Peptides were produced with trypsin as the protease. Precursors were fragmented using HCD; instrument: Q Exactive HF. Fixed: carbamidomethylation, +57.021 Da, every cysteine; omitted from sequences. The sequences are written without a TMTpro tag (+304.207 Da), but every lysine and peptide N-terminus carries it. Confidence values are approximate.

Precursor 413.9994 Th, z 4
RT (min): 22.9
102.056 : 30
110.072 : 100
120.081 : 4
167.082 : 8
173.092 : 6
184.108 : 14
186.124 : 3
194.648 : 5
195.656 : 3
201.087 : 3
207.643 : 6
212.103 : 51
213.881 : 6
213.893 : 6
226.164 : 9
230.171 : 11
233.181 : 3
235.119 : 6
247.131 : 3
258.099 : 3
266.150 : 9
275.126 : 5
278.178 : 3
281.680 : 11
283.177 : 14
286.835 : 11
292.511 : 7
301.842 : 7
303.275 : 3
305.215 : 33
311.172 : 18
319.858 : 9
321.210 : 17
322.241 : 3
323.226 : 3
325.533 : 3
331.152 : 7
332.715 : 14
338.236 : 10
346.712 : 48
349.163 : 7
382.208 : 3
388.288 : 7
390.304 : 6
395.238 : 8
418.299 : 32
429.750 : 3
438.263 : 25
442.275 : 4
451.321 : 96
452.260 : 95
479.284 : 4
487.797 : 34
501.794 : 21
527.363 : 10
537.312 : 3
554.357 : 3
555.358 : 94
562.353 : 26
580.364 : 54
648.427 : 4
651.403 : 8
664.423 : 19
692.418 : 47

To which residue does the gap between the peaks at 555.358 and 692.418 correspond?
A difference of 137.060 is observed; it matches histidine (H), residue mass 137.059.

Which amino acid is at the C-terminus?
Lysine [K].

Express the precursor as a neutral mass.
1651.968 Da, obtained as 4 × (m/z − 1.00728).

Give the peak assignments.
451.321 (y(1)+ +K) | 226.164 (y(1)++) | 580.364 (y(2)+ +E) | 651.403 (y(3)+ +A) | 418.299 (b(1)+ +I) | 555.358 (b(2)+ +H) | 692.418 (b(3)+ +H) | 346.712 (b(3)++) | 395.238 (b(4)++ +P) | 452.260 (b(5)++ +N) | 301.842 (b(5)+++) | 501.794 (b(6)++ +V) | 537.312 (b(7)++ +A) | 562.353 (y(2)-H2O+) | 281.680 (y(2)-H2O++) | 390.304 (a(1)+) | 527.363 (a(2)+) | 664.423 (a(3)+) | 173.092 (internal-AE-CO) | 184.108 (internal-PN-CO) | 201.087 (internal-AE) | 212.103 (internal-PN) | 235.119 (internal-HP) | 247.131 (internal-HH-CO) | 275.126 (internal-HH) | 311.172 (internal-PNV) | 349.163 (internal-HPN) | 382.208 (internal-PNVA) | 102.056 (Imm-E) | 110.072 (Imm-H) | 305.215 (cleaved tag)

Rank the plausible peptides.
IHHPNVAEK 99%

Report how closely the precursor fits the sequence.
Referenced to the computed m/z of 413.9987, the error is +1.8 ppm.

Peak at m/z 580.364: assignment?
The ion y(2)+ gives the peak at m/z 580.364; it corresponds to the last 2 residues (EK), charge 1+.